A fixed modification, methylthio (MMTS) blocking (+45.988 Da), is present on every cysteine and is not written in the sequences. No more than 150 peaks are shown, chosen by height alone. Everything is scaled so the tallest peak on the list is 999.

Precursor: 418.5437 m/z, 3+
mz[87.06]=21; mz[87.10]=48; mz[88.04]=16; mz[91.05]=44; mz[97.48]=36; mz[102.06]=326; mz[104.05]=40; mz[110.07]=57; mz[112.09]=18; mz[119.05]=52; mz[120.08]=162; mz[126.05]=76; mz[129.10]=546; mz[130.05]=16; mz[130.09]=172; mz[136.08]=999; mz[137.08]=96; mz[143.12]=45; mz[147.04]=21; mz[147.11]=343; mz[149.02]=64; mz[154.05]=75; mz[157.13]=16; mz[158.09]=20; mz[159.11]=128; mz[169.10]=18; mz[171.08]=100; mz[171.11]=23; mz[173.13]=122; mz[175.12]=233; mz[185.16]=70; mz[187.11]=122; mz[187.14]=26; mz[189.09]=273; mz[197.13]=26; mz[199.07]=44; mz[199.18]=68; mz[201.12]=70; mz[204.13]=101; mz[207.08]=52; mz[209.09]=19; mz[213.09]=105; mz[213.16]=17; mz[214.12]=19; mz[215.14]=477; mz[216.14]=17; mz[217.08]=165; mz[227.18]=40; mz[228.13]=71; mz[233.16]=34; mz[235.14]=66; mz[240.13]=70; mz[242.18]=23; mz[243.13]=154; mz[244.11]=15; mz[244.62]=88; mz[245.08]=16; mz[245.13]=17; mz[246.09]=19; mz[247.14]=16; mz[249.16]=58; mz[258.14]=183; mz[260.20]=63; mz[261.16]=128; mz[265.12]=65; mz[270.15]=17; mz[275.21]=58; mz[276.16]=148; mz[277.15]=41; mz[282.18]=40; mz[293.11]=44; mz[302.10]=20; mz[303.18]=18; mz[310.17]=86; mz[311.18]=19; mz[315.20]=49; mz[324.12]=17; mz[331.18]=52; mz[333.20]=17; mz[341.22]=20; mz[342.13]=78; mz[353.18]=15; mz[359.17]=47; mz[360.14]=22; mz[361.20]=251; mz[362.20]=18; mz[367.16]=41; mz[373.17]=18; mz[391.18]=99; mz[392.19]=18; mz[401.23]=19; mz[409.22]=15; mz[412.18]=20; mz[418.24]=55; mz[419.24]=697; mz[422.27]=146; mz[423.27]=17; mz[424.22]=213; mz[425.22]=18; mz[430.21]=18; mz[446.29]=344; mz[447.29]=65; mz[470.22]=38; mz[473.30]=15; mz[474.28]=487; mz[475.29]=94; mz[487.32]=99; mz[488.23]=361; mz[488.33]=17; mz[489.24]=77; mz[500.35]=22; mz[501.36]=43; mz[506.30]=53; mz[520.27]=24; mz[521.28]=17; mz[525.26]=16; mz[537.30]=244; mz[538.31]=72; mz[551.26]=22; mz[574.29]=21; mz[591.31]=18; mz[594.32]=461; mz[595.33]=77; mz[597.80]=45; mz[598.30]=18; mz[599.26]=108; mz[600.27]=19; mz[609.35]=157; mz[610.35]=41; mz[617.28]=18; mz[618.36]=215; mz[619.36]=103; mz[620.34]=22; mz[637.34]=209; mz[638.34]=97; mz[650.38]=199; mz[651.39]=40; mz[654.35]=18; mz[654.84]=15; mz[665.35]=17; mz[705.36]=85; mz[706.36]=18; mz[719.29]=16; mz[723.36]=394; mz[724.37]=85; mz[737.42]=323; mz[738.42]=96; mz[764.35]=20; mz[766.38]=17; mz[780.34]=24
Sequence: RFGIYEPDEK
Reliability: almost certain, 99%
Mods: none; Elemental formula: C57H84N14O18; Precursor mass error: +0.4 ppm; Matched intensity: 39%; Bond coverage: 7 of 9; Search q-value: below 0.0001; Taxon: Saccharomyces cerevisiae; Measured neutral mass: 1252.609 Da
What each peak is:
| m/z | ion |
|---|---|
| 88.04 | immonium D |
| 102.06 | immonium E |
| 112.09 | immonium R-NH3 |
| 120.08 | immonium F |
| 129.10 | y1-H2O |
| 130.09 | y1-NH3 |
| 136.08 | immonium Y |
| 137.08 | immonium Y 13C |
| 147.11 | y1 |
| 244.62 | y4^2 |
| 258.14 | y2-H2O |
| 276.16 | y2 |
| 324.12 | int(EPD-H2O) |
| 333.20 | a3 |
| 342.13 | int(EPD) |
| 361.20 | b3 |
| 362.20 | b3 13C |
| 373.17 | y3-H2O |
| 391.18 | y3 |
| 392.19 | y3 13C |
| 446.29 | a4 |
| 447.29 | a4 13C |
| 470.22 | y4-H2O |
| 474.28 | b4 |
| 475.29 | b4 13C |
| 488.23 | y4 |
| 489.24 | y4 13C |
| 599.26 | y5-H2O |
| 600.27 | y5-H2O 13C |
| 617.28 | y5 |
| 637.34 | b5 |
| 638.34 | b5 13C |
| 766.38 | b6 |
| 780.34 | y6 |
Looks chimeric with: VSLIYGGK/2 at m/z 418.75, with b2 187.11, y2 204.13, y3 261.16, y4 424.22, y5 537.30, y6 650.38, y7 737.42

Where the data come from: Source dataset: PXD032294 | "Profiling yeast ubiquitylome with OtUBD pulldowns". organism=Saccharomyces cerevisiae. For digestion, trypsin was used. The mass spectrometer was Q Exactive.